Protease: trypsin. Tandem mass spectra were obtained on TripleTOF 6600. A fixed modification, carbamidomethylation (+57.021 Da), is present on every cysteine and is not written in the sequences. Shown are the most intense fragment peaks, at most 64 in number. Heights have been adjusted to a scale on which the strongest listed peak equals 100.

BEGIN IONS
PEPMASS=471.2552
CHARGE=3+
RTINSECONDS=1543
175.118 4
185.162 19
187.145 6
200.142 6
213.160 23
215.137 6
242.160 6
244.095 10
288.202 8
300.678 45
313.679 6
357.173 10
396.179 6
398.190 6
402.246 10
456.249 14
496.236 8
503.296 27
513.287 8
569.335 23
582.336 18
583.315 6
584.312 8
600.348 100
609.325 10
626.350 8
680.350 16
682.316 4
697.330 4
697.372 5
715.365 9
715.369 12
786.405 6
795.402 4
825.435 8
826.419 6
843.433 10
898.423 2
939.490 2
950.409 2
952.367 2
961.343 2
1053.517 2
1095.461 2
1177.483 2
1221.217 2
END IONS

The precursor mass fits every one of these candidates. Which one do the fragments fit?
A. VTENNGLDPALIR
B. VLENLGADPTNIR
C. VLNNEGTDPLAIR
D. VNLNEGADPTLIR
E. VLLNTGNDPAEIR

Which one? B, VLENLGADPTNIR. Count the b and y ions that match: 2 for A, 13 for B, 4 for C, 2 for D and 3 for E.

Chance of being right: 0.99
Peak identities: 175.12 [y1], 185.16 [a2], 213.16 [b2], 244.10 [int. EN], 288.20 [y2], 300.68 [y5(2+)], 402.25 [y3], 456.25 [b4], 503.30 [y4], 569.34 [b5], 582.34 [y5-H2O], 583.32 [y5-NH3], 600.35 [y5], 609.33 [b6-NH3], 626.35 [b6], 680.35 [b7-NH3], 697.37 [y6-H2O], 715.37 [y6], 786.41 [y7], 795.40 [b8-NH3], 825.44 [y8-H2O], 826.42 [y8-NH3], 843.43 [y8], 939.49 [y9-NH3], 1053.52 [y10-NH3]